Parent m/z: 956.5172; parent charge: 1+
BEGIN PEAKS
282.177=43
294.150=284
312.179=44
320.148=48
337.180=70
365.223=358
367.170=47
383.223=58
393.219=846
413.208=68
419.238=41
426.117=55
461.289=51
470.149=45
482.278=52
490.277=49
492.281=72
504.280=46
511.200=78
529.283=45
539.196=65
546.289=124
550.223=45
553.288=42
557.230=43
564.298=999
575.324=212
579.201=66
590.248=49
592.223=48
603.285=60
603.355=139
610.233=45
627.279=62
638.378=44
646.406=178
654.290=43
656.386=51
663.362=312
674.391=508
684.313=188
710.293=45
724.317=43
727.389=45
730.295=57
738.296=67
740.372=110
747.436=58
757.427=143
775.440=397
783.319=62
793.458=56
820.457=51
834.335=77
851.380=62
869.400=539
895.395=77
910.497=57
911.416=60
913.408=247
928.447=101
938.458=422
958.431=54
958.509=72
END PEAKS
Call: HGVVPLATY
Confidence in the match: high, 99%
Next best: -
Mods: none | Elemental formula: C45H69N11O12 | Calculated monoisotopic mass: 955.5127 Da | Precursor error: -2.9 ppm | Cleavages seen: 6 of 8 | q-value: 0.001 | From protein: Large ribosomal subunit protein eL21 (RPL21, P46778) | Protein positions: 22-30 | Precursor neutral mass: 955.510 Da | Order taken from the database: H1-V3
Peak assignments: 564.298 = y5 | 393.219 = b4 | 674.391 = b7 | 775.440 = b8 | 365.223 = a4 | 663.362 = y6 | 294.150 = b3 | 646.406 = a7 | 757.427 = b8-H2O | 603.355 = b6 | 546.289 = y5-H2O | 747.436 = a8 | 383.223 = int. PLAT | 656.386 = b7-H2O | 490.277 = b5 | 282.177 = int. PLA

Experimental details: The biological material was derived from Homo sapiens. Sample details: material: pleural effusion cells; clinical group: epithelioid malignant pleural mesothelioma; extract: HLA class I peptides (W6/32 immunoprecipitation). Digestion: none; peptides measured without protease treatment. These spectra were measured on Bruker Daltonics timsTOF series.